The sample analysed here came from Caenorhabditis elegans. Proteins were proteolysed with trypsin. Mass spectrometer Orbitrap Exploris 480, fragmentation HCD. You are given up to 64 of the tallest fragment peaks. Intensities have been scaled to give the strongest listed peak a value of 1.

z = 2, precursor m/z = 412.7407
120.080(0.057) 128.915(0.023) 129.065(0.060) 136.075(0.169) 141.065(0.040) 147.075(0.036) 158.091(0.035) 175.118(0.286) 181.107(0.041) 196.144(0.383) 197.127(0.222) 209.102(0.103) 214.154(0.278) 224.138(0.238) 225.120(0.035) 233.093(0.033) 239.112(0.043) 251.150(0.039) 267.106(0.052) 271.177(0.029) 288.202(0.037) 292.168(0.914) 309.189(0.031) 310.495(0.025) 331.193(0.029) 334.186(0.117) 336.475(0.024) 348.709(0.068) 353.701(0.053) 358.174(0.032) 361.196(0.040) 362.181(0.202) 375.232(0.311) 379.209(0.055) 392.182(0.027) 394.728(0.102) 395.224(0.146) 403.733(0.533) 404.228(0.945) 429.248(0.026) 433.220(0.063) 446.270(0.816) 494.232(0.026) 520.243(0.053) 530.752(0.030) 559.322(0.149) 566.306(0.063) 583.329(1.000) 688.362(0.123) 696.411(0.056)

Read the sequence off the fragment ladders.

A precursor at m/z 412.7407 with charge 2+ means a neutral mass of 823.467 Da.

y series from the C-terminal end, starting value H2O + H+ (19.018):
y1 175.118: +156.100 = R
y2 288.202: +113.084 = L/I
y3 375.232: +87.030 = S
y4 446.270: +71.038 = A
y5 583.329: +137.059 = H
y6 696.411: +113.082 = L/I
How far from the last y ion to MH+? 128.06 = Q

Assigned peptide QLHASIR, theoretical mass 823.466 Da. The mass differences alone cannot distinguish L from I.

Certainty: very strong, 99%
Annotated peaks:
583.329 y5
404.228 precursor-NH3(2+)
292.168 y5(2+)
446.270 y4
403.733 precursor-H2O(2+)
375.232 y3
175.118 y1
214.154 a2
224.138 b2-H2O
362.181 b3-NH3
209.102 int. HA
348.709 y6(2+)
433.220 b4-NH3
566.306 y5-NH3
696.411 y6
379.209 b3
520.243 b5-NH3
181.107 int. HA-CO
361.196 b3-H2O
251.150 int. LH
288.202 y2
158.091 y1-NH3
225.120 b2-NH3
271.177 y2-NH3
429.248 y4-NH3